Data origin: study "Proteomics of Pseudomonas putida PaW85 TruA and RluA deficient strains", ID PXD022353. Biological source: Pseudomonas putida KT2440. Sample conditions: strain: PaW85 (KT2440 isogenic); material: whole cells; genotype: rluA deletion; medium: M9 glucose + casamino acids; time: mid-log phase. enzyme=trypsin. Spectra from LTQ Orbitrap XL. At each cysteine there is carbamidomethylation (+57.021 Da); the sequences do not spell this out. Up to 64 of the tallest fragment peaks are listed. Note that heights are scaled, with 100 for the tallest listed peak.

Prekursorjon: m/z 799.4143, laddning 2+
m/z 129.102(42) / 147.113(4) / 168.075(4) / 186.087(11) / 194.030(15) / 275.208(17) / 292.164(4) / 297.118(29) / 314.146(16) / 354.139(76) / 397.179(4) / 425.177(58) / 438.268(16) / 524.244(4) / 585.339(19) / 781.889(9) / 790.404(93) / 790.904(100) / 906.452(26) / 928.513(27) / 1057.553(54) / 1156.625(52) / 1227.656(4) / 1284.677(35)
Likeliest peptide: QGQGAVETEIFYKK, 0.50 / QGQGAVETELFYKK, 0.50
Leucine and isoleucine cannot be told apart here.
Observed mass: 1596.814 Da
Annotation, assuming the first: 129.102 = y1-H2O, 147.113 = y1, 168.075 = b2-H2O, 186.087 = b2, 275.208 = y2, 292.164 = internal YK, 297.118 = b3-NH3, 314.146 = b3, 354.139 = b4-NH3, 425.177 = b5-NH3, 438.268 = y3, 524.244 = b6-NH3, 585.339 = y4, 790.404 = prec-H2O^2, 790.904 = prec-NH3^2, 928.513 = y7, 1057.553 = y8, 1156.625 = y9, 1227.656 = y10, 1284.677 = y11